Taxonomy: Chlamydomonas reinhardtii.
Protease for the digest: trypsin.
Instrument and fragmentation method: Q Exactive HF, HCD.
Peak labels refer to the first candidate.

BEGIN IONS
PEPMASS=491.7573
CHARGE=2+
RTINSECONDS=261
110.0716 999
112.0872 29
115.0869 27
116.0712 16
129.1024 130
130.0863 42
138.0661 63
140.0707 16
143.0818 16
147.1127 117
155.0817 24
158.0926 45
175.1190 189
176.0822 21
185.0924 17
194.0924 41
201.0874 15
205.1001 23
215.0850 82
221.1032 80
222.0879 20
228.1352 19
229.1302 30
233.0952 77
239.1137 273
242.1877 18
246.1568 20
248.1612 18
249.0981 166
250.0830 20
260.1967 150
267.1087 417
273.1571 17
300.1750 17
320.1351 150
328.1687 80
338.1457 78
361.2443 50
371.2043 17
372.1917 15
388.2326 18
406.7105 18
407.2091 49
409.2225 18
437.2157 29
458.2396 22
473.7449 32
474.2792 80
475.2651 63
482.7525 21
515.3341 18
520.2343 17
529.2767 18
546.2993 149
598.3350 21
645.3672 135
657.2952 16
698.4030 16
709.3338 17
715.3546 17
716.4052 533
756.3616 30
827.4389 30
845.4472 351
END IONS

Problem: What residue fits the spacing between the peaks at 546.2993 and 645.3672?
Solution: Peak-to-peak difference 99.0679; matches valine (V), residue mass 99.0684.

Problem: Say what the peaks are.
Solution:
ion	m/z
y1	175.1190
y4	388.2326
y5	475.2651
y6	546.2993
y7	645.3672
y8	716.4052
y9	845.4472
b2	267.1087
b3	338.1457
b4	437.2157
y1-NH3	158.0926
y4-NH3	371.2043
y5-NH3	458.2396
y5-H2O 2+	229.1302
y6-NH3	529.2767
y9-H2O	827.4389
b2-H2O	249.0981
b3-H2O	320.1351
a2	239.1137
a4	409.2225
precursor-H2O 2+	482.7525
int(EA)	201.0874
immonium H	110.0716
immonium R-NH3	112.0872

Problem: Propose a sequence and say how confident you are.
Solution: {"HEAVASGGVR": "99%"}

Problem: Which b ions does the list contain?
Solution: b2, b3 and b4.

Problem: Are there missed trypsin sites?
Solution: Count: 0.